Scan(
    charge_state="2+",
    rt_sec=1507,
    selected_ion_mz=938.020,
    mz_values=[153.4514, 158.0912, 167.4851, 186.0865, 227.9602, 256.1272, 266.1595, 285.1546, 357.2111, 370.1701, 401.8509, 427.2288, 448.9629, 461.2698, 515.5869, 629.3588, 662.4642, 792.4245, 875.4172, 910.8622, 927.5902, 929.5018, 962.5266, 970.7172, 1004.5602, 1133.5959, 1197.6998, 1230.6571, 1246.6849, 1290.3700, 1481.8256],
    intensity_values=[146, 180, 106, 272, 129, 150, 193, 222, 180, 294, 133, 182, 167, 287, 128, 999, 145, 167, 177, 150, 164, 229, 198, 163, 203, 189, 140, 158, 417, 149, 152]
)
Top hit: NAVAANHKVVEIPASNLK - 90%
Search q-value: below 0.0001 | Stretches of unproven order: N1-A2, N6-V10, P13-A14, S15-K18
Peak identities: 629.3588 y6 | 1246.6849 b12 | 370.1701 int(PASN) | 461.2698 y4 | 186.0865 b2 | 929.5018 p-NH3²⁺ | 285.1546 b3 | 1004.5602 b10 | 266.1595 int(HK) | 1133.5959 b11 | 427.2288 b5 | 158.0912 a2 | 357.2111 y3-NH3 | 256.1272 int(PAS)

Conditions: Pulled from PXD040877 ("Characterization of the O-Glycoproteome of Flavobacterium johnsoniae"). Taxonomy: Flavobacterium johnsoniae UW101. Experimental condition: strain: UW101; material: soluble fraction; extract: SDS-PAGE gel bands, trypsin digest. The digest was prepared with trypsin. The instrument was Orbitrap Fusion Lumos.